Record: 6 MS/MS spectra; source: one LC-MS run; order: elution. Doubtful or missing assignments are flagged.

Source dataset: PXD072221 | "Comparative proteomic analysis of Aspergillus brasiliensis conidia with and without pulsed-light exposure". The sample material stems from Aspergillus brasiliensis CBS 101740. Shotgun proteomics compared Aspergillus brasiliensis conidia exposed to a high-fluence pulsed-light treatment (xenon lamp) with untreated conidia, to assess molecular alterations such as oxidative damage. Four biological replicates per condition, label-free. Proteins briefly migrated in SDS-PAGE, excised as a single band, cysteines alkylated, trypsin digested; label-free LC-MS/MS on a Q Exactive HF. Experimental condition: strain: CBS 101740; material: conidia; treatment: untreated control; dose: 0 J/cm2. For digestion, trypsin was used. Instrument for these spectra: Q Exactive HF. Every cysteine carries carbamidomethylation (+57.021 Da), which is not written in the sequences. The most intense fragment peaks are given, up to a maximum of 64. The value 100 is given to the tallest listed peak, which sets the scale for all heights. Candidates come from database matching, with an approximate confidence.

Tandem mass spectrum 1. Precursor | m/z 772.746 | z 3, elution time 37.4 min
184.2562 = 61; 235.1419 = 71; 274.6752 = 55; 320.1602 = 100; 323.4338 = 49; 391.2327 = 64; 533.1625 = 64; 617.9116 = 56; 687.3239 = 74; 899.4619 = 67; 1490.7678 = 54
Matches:
1) VYGVVLQGGALEADKKPGDAEAK picked at isotope +1: 0.60
2) another sequence or form: 0.40
Observed mass: 2315.216 Da (M+1 peak)
Peak identities: 235.1419: a2; 320.1602: b3; 687.3239: y7; 899.4619: y18 2+

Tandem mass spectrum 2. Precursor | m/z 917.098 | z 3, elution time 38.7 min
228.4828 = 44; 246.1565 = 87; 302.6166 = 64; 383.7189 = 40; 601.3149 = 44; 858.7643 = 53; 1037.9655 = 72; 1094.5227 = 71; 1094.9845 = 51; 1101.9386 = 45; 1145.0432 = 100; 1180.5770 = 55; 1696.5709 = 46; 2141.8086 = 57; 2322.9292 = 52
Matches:
1) EMQATLDQQSENLREDKEEIDAR picked at isotope +1: 0.60
2) another sequence or form: 0.40
Observed mass: 2748.272 Da (M+1 peak)
Peak identities: 246.1565: y2; 1037.9655: y17 2+; 1094.5227: y18 2+; 1145.0432: y19 2+; 1180.5770: y20 2+

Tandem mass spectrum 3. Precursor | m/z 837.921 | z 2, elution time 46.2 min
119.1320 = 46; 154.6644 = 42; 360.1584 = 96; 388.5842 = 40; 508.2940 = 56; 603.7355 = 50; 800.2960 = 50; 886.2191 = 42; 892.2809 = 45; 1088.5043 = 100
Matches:
1) MVELLSESYNPHVR picked at isotope +1: 0.60
2) another sequence or form: 0.40
Observed mass: 1673.827 Da (M+1 peak)
Peak identities: 360.1584: b3; 508.2940: y4; 1088.5043: y9

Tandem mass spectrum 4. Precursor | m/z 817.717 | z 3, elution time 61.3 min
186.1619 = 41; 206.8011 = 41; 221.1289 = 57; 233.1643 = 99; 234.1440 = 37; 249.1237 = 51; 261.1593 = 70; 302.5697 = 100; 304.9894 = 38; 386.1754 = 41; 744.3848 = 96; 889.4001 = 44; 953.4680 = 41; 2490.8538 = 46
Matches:
1) IFTFYTTM(+15.99)EGFVDHPEAVNSK picked at isotope +2: 0.60
2) another sequence or form: 0.40
Observed mass: 2450.129 Da (M+2 peak)
Peak identities: 221.1289: int. FT-CO; 233.1643: a2; 234.1440: y2; 249.1237: int. FT; 261.1593: b2; 744.3848: y7; 889.4001: y16 2+

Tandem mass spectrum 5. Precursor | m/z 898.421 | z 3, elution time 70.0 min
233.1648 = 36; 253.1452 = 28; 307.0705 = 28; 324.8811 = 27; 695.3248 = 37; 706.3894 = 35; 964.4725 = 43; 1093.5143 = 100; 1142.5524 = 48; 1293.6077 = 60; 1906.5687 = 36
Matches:
1) LFCISGHVNNPCTVEEEMSISLR picked at isotope +1: 0.55
2) another sequence or form: 0.45
Observed mass: 2692.241 Da (M+1 peak)
Peak identities: 233.1648: a2; 706.3894: y6; 964.4725: y8; 1093.5143: y9; 1142.5524: b10

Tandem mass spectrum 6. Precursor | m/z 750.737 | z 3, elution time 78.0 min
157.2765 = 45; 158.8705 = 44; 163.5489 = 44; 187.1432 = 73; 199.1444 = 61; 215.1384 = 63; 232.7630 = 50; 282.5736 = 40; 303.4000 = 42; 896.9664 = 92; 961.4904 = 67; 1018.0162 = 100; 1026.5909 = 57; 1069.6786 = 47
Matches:
1) TLIEADLLFNLPAREQYSR picked at isotope +1: 0.60
2) another sequence or form: 0.40
Observed mass: 2249.189 Da (M+1 peak)
Peak identities: 187.1432: a2; 215.1384: b2; 896.9664: y15 2+; 961.4904: y16 2+; 1018.0162: y17 2+